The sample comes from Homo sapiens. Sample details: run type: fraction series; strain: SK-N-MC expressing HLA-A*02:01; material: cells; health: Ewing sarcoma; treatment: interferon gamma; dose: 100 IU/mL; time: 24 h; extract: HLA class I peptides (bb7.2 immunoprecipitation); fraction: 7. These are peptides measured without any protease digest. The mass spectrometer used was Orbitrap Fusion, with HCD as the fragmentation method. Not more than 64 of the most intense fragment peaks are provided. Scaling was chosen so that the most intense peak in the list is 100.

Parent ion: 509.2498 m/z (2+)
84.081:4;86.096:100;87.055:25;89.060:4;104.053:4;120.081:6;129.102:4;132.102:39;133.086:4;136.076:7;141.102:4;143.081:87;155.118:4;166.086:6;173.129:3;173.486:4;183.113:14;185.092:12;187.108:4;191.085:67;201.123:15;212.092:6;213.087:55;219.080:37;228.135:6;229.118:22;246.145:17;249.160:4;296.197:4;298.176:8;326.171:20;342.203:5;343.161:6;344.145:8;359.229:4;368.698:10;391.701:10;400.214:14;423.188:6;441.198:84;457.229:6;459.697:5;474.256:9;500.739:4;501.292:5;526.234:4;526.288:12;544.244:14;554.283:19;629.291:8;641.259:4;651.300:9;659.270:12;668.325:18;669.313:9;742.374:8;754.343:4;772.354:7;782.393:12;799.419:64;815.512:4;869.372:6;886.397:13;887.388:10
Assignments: Imm-L/I = 86.096, int PEVD = 441.198, a2 = 191.085, y7 = 799.419, y1 = 132.102, b2 = 219.080, Imm-N = 87.055, y2-NH3 = 229.118, int PEV = 326.171, int PEVDL = 554.283, int PEVDLN = 668.325, y2 = 246.145, b5 = 544.244, b8 = 886.397, y7-NH3 = 782.393, b6 = 659.270, y4 = 474.256, int EVD = 344.145, b7 = 772.354, y2-H2O = 228.135, int DLN = 343.161, b8-NH3 = 869.372, y4-NH3 = 457.229, y3-NH3 = 342.203, precursor-NH3 2+ = 500.739, Imm-M = 104.053, b5-H2O = 526.234, b7-H2O = 754.343, b6-H2O = 641.259, y3 = 359.229
Hits:
* SMPEVDLNL: 0.30
* SMPDIDLNL: 0.30
* SMPDLDLNL: 0.30
Neutral mass: 1016.485 Da